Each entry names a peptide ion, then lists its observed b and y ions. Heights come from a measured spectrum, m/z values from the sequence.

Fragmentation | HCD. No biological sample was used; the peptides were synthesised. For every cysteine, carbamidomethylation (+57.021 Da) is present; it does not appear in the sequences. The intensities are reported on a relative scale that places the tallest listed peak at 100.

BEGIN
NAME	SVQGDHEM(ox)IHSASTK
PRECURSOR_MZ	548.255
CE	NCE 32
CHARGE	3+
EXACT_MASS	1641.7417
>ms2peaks
147.11 | 37 = y1
187.11 | 81 = b2
248.16 | 16 = y2
315.17 | 15 = b3
315.66 | 14 = y6(2+)
335.19 | 23 = y3
372.21 | 5 = y7(2+)
406.23 | 17 = y4
493.26 | 50 = y5
575.75 | 6 = b10(2+)
578.77 | 36 = y10(2+)
619.27 | 8 = b11(2+)
624.27 | 7 = b6
630.32 | 27 = y6
636.29 | 13 = y11(2+)
664.80 | 100 = y12(2+)
728.83 | 44 = y13(2+)
743.40 | 9 = y7
890.44 | 7 = y8
1013.44 | 6 = b9
1019.48 | 7 = y9
END

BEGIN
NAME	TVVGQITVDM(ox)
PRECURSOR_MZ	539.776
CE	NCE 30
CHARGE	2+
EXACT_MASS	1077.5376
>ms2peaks
166.05 | 56 = y1
201.12 | 58 = b2
281.08 | 100 = y2
300.19 | 5 = b3
380.15 | 13 = y3
481.20 | 16 = y4
485.27 | 4 = b5
594.28 | 5 = y5
598.36 | 12 = b6
878.43 | 4 = y8
END

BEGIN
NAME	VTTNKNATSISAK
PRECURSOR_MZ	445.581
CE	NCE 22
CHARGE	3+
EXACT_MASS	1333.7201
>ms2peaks
147.11 | 3 = y1
201.12 | 18 = b2
303.68 | 1 = y6(2+)
305.18 | 4 = y3
329.68 | 2 = b6(2+)
365.20 | 3 = b7(2+)
415.72 | 4 = b8(2+)
418.27 | 3 = y4
459.24 | 1 = b9(2+)
460.26 | 2 = y9(2+)
505.30 | 16 = y5
517.29 | 7 = y10(2+)
559.30 | 18 = b11(2+)
567.81 | 100 = y11(2+)
606.35 | 9 = y6
618.33 | 73 = y12(2+)
658.35 | 3 = b6
677.38 | 3 = y7
729.39 | 3 = b7
791.43 | 4 = y8
919.52 | 1 = y9
END

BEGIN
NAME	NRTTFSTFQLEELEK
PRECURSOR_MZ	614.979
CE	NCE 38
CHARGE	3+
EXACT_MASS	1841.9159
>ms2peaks
147.11 | 82 = y1
271.15 | 18 = b2
276.16 | 46 = y2
389.24 | 53 = y3
473.25 | 75 = b4
518.27 | 53 = y8(2+)
518.28 | 53 = y4
542.26 | 10 = b9(2+)
620.32 | 84 = b5
647.32 | 71 = y5
663.33 | 6 = b11(2+)
707.35 | 43 = b6
736.37 | 13 = y12(2+)
760.41 | 100 = y6
808.39 | 95 = b7
888.47 | 32 = y7
955.46 | 20 = b8
1035.54 | 16 = y8
1083.52 | 24 = b9
END

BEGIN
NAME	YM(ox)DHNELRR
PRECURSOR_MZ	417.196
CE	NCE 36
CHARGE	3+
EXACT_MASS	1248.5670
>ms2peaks
175.12 | 56 = y1
222.66 | 26 = y3(2+)
344.20 | 16 = y5(2+)
412.73 | 100 = y6(2+)
444.30 | 4 = y3
470.24 | 24 = y7(2+)
543.76 | 3 = y8(2+)
573.35 | 3 = y4
687.39 | 4 = y5
END

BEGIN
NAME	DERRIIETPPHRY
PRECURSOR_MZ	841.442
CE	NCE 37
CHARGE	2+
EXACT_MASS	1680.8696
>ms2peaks
245.08 | 5 = b2
338.18 | 18 = y2
401.18 | 19 = b3
475.24 | 8 = y3
557.28 | 8 = b4
563.31 | 5 = y9(2+)
572.29 | 9 = y4
604.33 | 6 = b10(2+)
641.36 | 30 = y10(2+)
669.35 | 50 = y5
670.36 | 14 = b5
672.85 | 19 = b11(2+)
719.41 | 71 = y11(2+)
750.91 | 75 = b12(2+)
770.39 | 44 = y6
783.93 | 100 = y12(2+)
899.44 | 16 = y7
912.49 | 10 = b7
1012.52 | 22 = y8
1013.54 | 6 = b8
1125.61 | 26 = y9
1281.71 | 11 = y10
END

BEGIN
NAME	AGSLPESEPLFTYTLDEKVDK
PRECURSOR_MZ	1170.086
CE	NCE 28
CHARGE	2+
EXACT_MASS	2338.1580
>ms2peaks
216.10 | 26 = b3
262.14 | 5 = y2
329.18 | 8 = b4
361.21 | 5 = y3
489.30 | 5 = y4
555.28 | 4 = b6
618.35 | 13 = y5
733.37 | 10 = y6
771.35 | 15 = b8
784.91 | 7 = y13(2+)
846.46 | 5 = y7
892.95 | 7 = y15(2+)
947.50 | 10 = y8
1006.00 | 100 = y17(2+)
1062.54 | 10 = y18(2+)
1097.03 | 14 = b20(2+)
1106.06 | 9 = y19(2+)
1110.57 | 13 = y9
1211.62 | 19 = y10
1358.68 | 12 = y11
1568.82 | 78 = y13
1697.86 | 11 = y14
1784.90 | 8 = y15
END

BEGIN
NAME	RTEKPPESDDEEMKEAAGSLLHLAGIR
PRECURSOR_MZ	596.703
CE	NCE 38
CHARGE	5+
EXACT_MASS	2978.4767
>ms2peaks
175.12 | 49 = y1
258.15 | 14 = b4(2+)
306.68 | 20 = b5(2+)
333.71 | 52 = y6(2+)
345.22 | 23 = y3
387.20 | 27 = b3
416.26 | 91 = y4
419.72 | 9 = b7(2+)
515.29 | 56 = b4
518.82 | 19 = y10(2+)
520.75 | 18 = b9(2+)
529.35 | 100 = y5
554.34 | 18 = y11(2+)
578.27 | 39 = b10(2+)
589.85 | 19 = y12(2+)
601.27 | 7 = b15(3+)
642.79 | 20 = b11(2+)
654.38 | 20 = y13(2+)
666.40 | 78 = y6
707.31 | 43 = b12(2+)
718.42 | 9 = y14(2+)
772.83 | 12 = b13(2+)
779.49 | 25 = y7
1036.63 | 12 = y10
1107.66 | 9 = y11
END